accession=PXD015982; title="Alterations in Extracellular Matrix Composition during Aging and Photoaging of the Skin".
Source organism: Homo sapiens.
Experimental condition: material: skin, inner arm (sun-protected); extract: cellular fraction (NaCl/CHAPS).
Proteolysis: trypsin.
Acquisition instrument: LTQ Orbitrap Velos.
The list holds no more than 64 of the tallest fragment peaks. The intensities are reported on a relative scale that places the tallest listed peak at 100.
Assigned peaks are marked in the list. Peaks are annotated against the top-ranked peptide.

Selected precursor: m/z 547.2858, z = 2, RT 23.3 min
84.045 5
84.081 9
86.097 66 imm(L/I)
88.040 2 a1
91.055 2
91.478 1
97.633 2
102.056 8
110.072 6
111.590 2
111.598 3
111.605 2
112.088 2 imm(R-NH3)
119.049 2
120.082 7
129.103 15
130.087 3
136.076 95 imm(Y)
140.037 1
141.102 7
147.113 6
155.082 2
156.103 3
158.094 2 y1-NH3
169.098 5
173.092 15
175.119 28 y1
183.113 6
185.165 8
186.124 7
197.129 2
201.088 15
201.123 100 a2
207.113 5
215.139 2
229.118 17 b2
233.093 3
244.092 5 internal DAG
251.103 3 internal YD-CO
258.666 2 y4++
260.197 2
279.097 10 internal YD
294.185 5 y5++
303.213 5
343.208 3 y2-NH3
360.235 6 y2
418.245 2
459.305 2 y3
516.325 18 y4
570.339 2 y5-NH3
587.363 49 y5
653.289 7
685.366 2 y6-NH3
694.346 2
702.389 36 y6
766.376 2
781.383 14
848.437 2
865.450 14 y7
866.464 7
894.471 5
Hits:
#1 DLYDAGVK[Carbamidomethyl]R 0.75
Precursor neutral mass: 1092.557 Da